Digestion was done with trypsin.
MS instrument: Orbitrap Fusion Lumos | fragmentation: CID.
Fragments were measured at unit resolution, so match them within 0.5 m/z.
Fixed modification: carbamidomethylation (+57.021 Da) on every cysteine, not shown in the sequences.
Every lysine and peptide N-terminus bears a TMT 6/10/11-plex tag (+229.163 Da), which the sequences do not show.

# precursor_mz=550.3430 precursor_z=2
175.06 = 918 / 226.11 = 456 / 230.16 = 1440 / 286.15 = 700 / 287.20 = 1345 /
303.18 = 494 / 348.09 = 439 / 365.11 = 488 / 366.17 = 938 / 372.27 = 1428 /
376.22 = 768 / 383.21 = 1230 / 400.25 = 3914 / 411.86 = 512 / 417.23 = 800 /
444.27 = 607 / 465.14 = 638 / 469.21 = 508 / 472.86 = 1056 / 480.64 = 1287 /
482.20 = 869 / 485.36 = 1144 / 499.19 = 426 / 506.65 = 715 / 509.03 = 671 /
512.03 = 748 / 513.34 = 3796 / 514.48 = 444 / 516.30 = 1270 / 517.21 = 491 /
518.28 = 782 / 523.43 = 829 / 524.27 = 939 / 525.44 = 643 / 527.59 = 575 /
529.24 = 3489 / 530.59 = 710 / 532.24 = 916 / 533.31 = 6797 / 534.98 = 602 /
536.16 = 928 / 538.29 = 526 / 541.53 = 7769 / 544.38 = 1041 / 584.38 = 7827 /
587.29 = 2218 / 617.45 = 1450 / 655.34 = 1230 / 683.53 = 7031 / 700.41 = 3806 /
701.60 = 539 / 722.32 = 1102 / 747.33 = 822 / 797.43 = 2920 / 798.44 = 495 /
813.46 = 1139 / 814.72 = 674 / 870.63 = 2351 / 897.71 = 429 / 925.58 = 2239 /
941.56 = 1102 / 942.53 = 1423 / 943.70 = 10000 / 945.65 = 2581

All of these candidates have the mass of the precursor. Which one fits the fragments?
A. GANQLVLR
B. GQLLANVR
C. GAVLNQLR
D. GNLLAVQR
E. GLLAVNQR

Answer: E (GLLAVNQR).

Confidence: secure
Identified fragments:
175.06	y1+
286.15	y2-NH3+
287.20	b1+
303.18	y2+
372.27	a2+
400.25	b2+
417.23	y3+
485.36	a3+
499.19	y4-NH3+
513.34	b3+
514.48	b3+ 13C
516.30	y4+
517.21	y4+ 13C
541.53	prec-H2O++
584.38	b4+
587.29	y5+
683.53	b5+
700.41	y6+
701.60	y6+ 13C
797.43	b6+
798.44	b6+ 13C
813.46	y7+
925.58	b7+